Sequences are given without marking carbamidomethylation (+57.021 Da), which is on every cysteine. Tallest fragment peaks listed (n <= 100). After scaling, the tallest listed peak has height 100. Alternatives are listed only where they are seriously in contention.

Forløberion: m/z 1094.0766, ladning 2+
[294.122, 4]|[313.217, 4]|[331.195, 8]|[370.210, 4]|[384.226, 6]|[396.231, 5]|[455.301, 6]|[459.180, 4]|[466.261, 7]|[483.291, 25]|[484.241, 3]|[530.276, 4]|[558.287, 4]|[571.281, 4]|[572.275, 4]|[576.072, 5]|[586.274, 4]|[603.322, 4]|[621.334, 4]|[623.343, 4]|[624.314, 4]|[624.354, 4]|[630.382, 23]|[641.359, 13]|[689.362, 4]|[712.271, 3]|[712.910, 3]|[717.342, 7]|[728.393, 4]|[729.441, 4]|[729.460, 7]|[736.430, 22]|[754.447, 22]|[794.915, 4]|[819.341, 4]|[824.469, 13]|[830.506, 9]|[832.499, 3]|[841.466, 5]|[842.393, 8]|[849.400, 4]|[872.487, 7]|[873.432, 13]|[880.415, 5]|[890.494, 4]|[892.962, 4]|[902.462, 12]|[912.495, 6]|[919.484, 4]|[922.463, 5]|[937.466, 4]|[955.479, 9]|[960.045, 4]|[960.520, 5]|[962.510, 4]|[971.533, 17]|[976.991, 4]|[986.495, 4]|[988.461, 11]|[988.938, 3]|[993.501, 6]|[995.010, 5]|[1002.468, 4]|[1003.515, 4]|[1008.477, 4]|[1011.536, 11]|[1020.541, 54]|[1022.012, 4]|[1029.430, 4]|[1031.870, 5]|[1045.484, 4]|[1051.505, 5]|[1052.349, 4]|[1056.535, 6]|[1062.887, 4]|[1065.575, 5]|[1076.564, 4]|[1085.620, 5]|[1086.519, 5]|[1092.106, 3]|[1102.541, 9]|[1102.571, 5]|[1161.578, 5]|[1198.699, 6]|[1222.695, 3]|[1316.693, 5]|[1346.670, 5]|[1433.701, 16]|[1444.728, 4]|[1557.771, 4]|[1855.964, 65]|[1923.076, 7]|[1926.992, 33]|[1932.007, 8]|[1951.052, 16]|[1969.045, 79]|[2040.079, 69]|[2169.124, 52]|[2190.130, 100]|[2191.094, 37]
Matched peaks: 384.226 = b4, 466.261 = b5-NH3, 483.291 = b5, 623.343 = b7-H2O, 630.382 = y6, 641.359 = b7, 717.342 = y14++, 729.441 = y7, 736.430 = b8-H2O, 754.447 = b8, 830.506 = y8, 841.466 = b9, 902.462 = y18++, 912.495 = b10, 919.484 = b19-H2O++, 993.501 = y20-NH3++, 1011.536 = b21-H2O++, 1020.541 = b21++, 1056.535 = y10-H2O, 1161.578 = y11, 1346.670 = y13, 1433.701 = y14, 1557.771 = b16, 1855.964 = b19, 1932.007 = y19, 1951.052 = b20-H2O, 1969.045 = b20, 2040.079 = b21
Rank 1: AIAQVGTISANSDETVGKLIAE
Chance of being right: 0.99
Chemical formula: C93H159N25O35 | Theoretical neutral mass: 2186.1430 Da | Matched intensity: 47% | Source protein: Chaperonin GroEL (groEL, P0A6F7) | Residues: 143-164 | Specificity: one end was not made by the enzyme

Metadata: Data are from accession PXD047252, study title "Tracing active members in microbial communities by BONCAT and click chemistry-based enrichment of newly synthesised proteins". The study covers Saccharomyces cerevisiae and Escherichia coli str. K-12 substr. W3110. The study develops a workflow to enrich newly synthesised proteins labelled by BONCAT (azidohomoalanine) using click chemistry and streptavidin affinity capture for metaproteomics. It was tested on a mixture of AHA-labelled E. coli shifted from glucose to lactose and unlabelled yeast. It was then applied to a laboratory biogas reactor community shifted from glucose to ethanol. Sample conditions: extract: newly synthesised protein eluate (amino acid-blocked streptavidin beads). Digestion of the proteins employed trypsin. Measured on Bruker Daltonics timsTOF series.